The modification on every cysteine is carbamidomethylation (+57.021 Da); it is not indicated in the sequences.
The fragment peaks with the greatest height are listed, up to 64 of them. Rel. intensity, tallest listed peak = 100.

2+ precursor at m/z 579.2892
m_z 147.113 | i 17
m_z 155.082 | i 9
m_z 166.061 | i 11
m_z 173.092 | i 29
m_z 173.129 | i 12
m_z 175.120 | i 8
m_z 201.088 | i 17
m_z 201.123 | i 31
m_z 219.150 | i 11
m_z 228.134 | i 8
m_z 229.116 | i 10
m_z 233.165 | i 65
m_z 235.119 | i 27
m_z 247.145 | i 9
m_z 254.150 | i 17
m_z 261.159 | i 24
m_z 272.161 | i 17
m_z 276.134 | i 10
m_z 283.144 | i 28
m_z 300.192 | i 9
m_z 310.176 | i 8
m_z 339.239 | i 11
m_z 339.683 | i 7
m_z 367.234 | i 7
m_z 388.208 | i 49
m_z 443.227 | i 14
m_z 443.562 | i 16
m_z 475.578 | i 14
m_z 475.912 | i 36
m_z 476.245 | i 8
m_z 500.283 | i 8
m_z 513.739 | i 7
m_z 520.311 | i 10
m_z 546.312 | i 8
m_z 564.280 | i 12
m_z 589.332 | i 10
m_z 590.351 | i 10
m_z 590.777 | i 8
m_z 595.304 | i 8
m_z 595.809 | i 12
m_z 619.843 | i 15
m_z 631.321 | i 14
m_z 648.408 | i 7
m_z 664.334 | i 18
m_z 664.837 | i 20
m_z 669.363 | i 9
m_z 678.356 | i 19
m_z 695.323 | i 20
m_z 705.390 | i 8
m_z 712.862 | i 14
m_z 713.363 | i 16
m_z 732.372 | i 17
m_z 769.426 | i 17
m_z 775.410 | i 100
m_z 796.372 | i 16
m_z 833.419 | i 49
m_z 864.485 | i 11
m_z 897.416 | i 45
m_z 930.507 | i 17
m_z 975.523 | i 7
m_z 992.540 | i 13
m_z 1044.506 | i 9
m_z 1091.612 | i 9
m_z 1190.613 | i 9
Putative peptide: LFTTMELM(ox)R
How sure: highly likely
Mods: oxidation on M8
Molecular formula: C50H84N12O15S2
Explained intensity: 26%
Bond coverage: 5 of 8
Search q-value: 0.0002
Species: Bos taurus
Peak assignments:
y1 175.120
a2 233.165
b2 261.159
y4-CH4SO 500.283
y8-H2O 2+ 513.739
y4 564.280
y5-CH4SO 631.321
y5 695.323
y6-CH4SO 732.372
y6 796.372
y7-CH4SO 833.419
y7 897.416

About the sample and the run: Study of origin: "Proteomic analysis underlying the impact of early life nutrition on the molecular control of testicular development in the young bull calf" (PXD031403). Sample source (organism): Bos taurus. Experimental condition: material: testes parenchyma. Cleavage enzyme: trypsin. The measurements used Q Exactive as the mass spectrometer and HCD for fragmentation.